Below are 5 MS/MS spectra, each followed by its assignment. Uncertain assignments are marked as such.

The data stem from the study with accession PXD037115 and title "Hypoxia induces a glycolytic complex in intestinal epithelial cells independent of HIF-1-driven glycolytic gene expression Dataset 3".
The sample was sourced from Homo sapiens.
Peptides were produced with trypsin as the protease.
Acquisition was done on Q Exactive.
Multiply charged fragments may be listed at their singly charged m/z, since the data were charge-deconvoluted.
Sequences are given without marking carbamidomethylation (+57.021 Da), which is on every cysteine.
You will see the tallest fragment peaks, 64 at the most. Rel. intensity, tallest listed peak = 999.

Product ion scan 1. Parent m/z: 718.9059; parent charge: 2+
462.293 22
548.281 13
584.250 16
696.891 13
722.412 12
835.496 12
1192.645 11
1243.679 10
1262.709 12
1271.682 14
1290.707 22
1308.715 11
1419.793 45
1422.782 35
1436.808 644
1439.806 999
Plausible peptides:
* RDYLKEAVTTLK 90%
Modifications: none | Formula: C64H109N17O20 | Explained intensity: 38% | Bonds covered: 3 of 11 | Measured neutral mass: 1435.797 Da | Residues the ladder does not order: R1-L4, K5-V8, T9-L11
Identified fragments:
- 462.293: y4
- 548.281: b4
- 1290.707: b11
- 1262.709: y11-H2O
- 1436.808: precursor

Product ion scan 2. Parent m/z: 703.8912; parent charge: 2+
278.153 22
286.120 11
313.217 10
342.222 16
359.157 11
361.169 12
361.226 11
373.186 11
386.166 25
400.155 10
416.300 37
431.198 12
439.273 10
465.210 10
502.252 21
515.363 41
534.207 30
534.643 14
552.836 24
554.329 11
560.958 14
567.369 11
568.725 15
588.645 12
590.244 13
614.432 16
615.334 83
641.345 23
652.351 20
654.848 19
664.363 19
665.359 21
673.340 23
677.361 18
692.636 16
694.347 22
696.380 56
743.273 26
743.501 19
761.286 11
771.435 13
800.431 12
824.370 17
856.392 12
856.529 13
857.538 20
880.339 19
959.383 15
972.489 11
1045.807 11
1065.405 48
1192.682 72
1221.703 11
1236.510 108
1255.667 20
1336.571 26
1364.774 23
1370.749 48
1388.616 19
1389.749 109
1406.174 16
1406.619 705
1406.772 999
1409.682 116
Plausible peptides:
* TNSTFNQVVLKR 90%
Modifications: none | Formula: C61H103N19O19 | Explained intensity: 35% | Bonds covered: 5 of 11 | Measured neutral mass: 1405.768 Da | Residues the ladder does not order: T1-S3, T4-F5, N6-Q7, L10-R12
Identified fragments:
- 416.300: y3
- 515.363: y4
- 614.432: y5
- 856.529: y7
- 552.836: y9(2+)
- 386.166: b4-H2O
- 1406.772: precursor

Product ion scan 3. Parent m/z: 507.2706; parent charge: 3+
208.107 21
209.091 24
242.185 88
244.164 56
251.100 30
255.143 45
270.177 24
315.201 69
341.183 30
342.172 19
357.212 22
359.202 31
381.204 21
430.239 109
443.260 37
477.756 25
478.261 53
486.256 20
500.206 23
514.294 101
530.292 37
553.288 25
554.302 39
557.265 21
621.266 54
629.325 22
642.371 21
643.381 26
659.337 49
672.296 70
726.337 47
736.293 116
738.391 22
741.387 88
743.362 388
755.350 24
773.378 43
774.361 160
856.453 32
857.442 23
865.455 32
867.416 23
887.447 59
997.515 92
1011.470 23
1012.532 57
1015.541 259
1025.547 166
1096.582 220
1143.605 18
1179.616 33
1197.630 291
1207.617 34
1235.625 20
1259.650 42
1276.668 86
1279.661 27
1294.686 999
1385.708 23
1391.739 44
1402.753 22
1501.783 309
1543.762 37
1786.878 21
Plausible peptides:
* QPPTAAGRPVDASPR 99%
Modifications: none | Formula: C64H106N22O21 | Explained intensity: 45% | Bonds covered: 9 of 14 | Measured neutral mass: 1518.790 Da | Residues the ladder does not order: G7-R8, P9-D11, S13-R15
Identified fragments:
- 359.202: y3
- 430.239: y4
- 741.387: y7
- 477.756: y9(2+)
- 1025.547: y10
- 1096.582: y11
- 1197.630: y12
- 1294.686: y13
- 1391.739: y14
- 255.143: y2-NH3
- 342.172: y3-NH3
- 1179.616: y12-H2O
- 1276.668: y13-H2O
- 208.107: b2-H2O
- 209.091: b2-NH3
- 381.204: b8-H2O(2+)
- 341.183: PTAA internal
- 554.302: PTAAGR internal

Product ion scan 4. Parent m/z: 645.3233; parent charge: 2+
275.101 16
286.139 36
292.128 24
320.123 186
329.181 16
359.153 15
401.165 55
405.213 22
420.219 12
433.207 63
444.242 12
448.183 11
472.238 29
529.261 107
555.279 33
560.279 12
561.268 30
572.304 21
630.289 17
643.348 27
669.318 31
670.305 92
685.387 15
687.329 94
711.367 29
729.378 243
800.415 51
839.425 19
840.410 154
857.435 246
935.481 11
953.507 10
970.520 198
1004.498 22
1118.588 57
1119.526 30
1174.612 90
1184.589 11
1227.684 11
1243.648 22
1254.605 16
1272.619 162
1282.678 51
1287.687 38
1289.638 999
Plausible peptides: not identified
Measured neutral mass: 1288.632 Da

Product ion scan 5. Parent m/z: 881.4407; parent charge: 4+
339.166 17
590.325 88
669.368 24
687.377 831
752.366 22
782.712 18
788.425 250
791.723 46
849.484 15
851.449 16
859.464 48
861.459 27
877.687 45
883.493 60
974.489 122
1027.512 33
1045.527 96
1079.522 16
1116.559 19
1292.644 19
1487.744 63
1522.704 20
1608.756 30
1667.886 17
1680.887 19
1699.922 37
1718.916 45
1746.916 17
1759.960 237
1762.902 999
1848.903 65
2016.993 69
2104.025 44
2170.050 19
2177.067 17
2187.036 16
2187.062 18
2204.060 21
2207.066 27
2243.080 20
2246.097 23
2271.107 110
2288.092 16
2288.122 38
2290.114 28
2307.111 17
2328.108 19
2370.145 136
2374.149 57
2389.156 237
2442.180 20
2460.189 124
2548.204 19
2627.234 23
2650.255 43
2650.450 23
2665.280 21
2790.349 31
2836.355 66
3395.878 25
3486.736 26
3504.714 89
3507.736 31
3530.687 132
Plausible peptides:
* NVLSDSRPAMAPGSSHLGAPASTTTAADATPSGSLAR 90%
Modifications: none | Formula: C145H240N46O54S | Explained intensity: 44% | Bonds covered: 10 of 36 | Measured neutral mass: 3521.734 Da | Residues the ladder does not order: N1-A19, P20-A21, S32-R37
Identified fragments:
- 590.325: y6
- 687.377: y7
- 788.425: y8
- 859.464: y9
- 974.489: y10
- 1045.527: y11
- 1116.559: y12
- 1848.903: b19
- 2016.993: b21
- 2104.025: b22
- 2836.355: b30
- 669.368: y7-H2O
- 1027.512: y11-H2O
- 2187.062: b23-H2O
- 2288.122: b24-H2O
- 2389.156: b25-H2O
- 2460.189: b26-H2O